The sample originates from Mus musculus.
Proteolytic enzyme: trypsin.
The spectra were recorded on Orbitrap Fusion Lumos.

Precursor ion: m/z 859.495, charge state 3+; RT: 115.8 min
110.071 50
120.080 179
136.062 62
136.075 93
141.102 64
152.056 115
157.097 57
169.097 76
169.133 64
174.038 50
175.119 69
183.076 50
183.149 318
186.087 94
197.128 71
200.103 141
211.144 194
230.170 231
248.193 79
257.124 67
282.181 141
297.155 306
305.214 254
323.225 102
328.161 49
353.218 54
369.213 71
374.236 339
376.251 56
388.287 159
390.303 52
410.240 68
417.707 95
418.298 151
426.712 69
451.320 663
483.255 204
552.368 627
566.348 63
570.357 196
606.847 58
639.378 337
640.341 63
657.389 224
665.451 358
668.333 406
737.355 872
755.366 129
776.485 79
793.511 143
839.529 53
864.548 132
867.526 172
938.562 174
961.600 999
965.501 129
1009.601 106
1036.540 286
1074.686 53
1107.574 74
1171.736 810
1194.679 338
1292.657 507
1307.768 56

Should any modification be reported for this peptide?
Affirmative: a TMTpro tag on the N-terminus, phosphorylation on S1 and a TMTpro tag on K19.

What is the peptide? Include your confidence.
[TMTpro]-S[Phospho]PVSPLAAQGIPLPAQLTK[TMTpro] (prob. 0.99)

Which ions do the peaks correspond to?
y6 961.600
b4-H2O 737.355
y8 1171.736
y1 451.320
y2 552.368
b10 1292.657
b3 668.333
y3 665.451
b10-H3PO4 1194.679
int PL-CO 183.149
int PAQ 297.155
b7 1036.540
whole tag 305.214
b4-H3PO4 657.389
b3-H3PO4 570.357
int PL 211.144
b7-H3PO4 938.562
b6-H3PO4 867.526
y4 793.511
int AQ 200.103
int PLA 282.181
y5 864.548
b4 755.366
b6 965.501
b8-H3PO4 1009.601
int QG 186.087
y4-NH3 776.485
int PA 169.097
b8 1107.574
int PV 197.128
int SPLA 369.213
int LPAQ 410.240
int AQG 257.124
int PV-CO 169.133
int PA-CO 141.102
a3 640.341
b11-H3PO4 1307.768
int PLAA 353.218
y7 1074.686
int AAQG 328.161

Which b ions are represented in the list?
b3, b4, b6, b7, b8 and b10.

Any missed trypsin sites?
No missed sites.